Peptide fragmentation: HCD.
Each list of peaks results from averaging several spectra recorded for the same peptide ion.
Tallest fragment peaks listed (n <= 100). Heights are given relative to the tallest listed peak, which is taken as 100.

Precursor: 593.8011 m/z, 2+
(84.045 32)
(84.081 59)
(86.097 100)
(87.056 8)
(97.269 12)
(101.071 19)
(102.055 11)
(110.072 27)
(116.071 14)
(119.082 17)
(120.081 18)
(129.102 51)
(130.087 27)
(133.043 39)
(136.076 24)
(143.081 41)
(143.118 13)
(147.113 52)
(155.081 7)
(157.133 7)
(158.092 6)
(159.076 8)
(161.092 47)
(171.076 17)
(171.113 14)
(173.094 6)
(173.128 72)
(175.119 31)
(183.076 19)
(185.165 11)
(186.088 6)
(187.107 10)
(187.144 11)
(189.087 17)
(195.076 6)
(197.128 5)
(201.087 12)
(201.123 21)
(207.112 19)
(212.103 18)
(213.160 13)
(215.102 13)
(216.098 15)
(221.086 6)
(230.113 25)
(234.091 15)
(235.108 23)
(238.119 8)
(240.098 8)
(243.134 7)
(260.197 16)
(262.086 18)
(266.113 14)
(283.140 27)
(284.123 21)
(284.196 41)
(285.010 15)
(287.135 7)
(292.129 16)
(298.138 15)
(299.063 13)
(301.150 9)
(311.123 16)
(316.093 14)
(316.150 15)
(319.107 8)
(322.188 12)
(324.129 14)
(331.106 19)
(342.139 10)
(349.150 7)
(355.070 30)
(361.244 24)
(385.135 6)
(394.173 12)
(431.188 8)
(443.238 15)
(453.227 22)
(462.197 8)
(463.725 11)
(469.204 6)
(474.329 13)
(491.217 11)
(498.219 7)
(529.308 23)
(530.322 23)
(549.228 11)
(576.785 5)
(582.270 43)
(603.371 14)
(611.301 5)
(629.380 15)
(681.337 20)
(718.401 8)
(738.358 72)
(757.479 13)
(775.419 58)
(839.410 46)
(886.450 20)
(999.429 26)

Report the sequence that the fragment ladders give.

Neutral precursor mass: 1185.588 Da, from m/z 593.8011 at charge 2+.

y series from the C-terminal end, starting value H2O + H+ (19.018):
y1 147.113: +128.095 = K
y2 260.197: +113.084 = L/I
y3 361.244: +101.047 = T
y4 474.329: +113.085 = L/I
y5 603.371: +129.042 = E
y6 718.401: +115.030 = D
y7 775.419: +57.018 = G
What remains between the final y ion and the whole peptide (MH+)? 411.18 = an unassigned stretch

From a start of one proton (1.007), the b ions read from the N-terminal end:
b? 183.076: +182.069 = an unassigned stretch
b? 284.123: +101.047 = T
b? 469.204: +185.081 = a gap that fits A + N, or G + Q (order open)

Given the precursor mass, the b ion at 284.123 and the y ion at 775.419 break bonds that are 128.06 apart: Q

From these steps alone: [gap 182.069]TQGDELTLK. Each L may be isoleucine.

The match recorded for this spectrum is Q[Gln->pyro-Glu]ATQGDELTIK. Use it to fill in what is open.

182.069: Q[Gln->pyro-Glu]A, 182.069 by calculation
The peptide's calculated mass is 1185.588 Da.

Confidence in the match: 99%
What each peak is: 86.097 [imm L/I] | 84.081 [imm K-NH3] | 775.419 [y7] | 147.113 [y1] | 129.102 [y1-H2O] | 84.045 [a1] | 130.087 [y1-NH3] | 283.140 [ATQ-H2O internal] | 361.244 [y3] | 284.123 [b3] | 886.450 [y8-NH3] | 101.071 [imm Q] | 183.076 [b2] | 260.197 [y2] | 443.238 [y8-H2O^2+] | 603.371 [y5] | 266.113 [b3-H2O] | 474.329 [y4] | 394.173 [b4-H2O] | 102.055 [imm E] | 301.150 [ATQ internal] | 718.401 [y6] | 287.135 [TQG internal] | 155.081 [a2] | 469.204 [b5]